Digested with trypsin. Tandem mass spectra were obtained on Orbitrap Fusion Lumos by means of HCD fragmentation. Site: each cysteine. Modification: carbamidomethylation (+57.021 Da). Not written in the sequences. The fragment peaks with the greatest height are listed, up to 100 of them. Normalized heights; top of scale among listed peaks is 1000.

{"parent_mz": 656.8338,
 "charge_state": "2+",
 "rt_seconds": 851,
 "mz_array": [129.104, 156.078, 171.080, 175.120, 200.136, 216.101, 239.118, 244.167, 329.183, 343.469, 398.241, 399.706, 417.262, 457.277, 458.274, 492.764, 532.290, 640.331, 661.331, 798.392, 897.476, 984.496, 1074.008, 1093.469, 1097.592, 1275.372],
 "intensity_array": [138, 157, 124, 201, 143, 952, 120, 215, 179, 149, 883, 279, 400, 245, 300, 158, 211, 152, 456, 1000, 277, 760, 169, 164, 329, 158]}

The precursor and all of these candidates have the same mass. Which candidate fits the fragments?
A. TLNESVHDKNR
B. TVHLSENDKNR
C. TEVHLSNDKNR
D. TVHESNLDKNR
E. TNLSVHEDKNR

Candidate E. b and y ions with a match: 5 for A, 3 for B, 3 for C, 3 for D and 8 for E.

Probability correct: 0.99
Peaks accounted for: 175.120 y1, 216.101 b2, 329.183 b3, 399.706 y6²⁺, 417.262 y3, 532.290 y4, 661.331 y5, 798.392 y6, 984.496 y8, 1097.592 y9